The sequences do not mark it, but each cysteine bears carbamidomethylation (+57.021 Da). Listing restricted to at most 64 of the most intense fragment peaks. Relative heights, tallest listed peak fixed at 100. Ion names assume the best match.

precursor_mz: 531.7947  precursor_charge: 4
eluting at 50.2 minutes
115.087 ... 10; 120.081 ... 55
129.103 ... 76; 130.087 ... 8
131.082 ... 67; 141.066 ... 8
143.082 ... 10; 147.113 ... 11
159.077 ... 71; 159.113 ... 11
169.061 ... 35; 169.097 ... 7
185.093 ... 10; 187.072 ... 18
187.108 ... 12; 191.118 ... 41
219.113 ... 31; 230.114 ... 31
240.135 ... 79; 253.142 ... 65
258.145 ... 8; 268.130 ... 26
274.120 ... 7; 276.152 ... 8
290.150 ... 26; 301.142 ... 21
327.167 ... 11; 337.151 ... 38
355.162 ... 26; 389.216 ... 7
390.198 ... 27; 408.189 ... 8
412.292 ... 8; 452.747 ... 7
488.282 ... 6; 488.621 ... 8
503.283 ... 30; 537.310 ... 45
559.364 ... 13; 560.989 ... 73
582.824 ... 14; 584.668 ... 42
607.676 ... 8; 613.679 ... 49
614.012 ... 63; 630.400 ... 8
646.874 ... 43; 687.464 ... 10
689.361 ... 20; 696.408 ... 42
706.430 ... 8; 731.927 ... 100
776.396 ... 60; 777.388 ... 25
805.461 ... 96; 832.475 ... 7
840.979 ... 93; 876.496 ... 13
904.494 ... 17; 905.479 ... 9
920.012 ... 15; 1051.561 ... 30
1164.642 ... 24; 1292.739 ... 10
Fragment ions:
731.93	y12^2
805.46	y13^2
840.98	y14^2
129.10	y1-18
560.99	y14^3
159.08	a2
614.01	y16^3 isotope
776.40	y6
120.08	Imm-F
613.68	y16^3
537.31	b11^2
646.87	y10^2
696.41	y11^2
584.67	y15^3
191.12	int. AF-28
169.06	b2-18
219.11	int. AF
230.11	int. SAA
503.28	y4
1051.56	y8
390.20	y3
290.15	int. AAF
268.13	b3-18
355.16	b4-18
1164.64	y9
689.36	y5
187.07	b2
904.49	y7
920.01	y16^2
582.82	y9^2
876.50	y15^2
187.11	int. VS
147.11	y1
159.11	int. VS-28
115.09	int. AA-28
143.08	int. AA
1292.74	y10
412.29	int. AVKL
488.62	y12^3 isotope
130.09	y1-17
258.15	a3
276.15	y2
169.10	int. VS-18
274.12	int. SW
389.22	int. AFAV
452.75	y7^2
488.28	y12^3
Peptide call: EGVSAAFAVKLFKSWINEK 99%
PTMs: none
Elemental formula: C100H154N24O27
Calculated monoisotopic mass: 2123.1415 Da
Mass error: +3.8 ppm
Share of listed intensity explained: 79%
From protein: eIF5-mimic protein 2 (BZW1, Q7L1Q6)
Location: 179-197
Species: Homo sapiens
Residues the ladder does not order: E1-G2

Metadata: Sample source (organism): Homo sapiens. The proteins were cleaved with trypsin. Note that fragmentation was by HCD.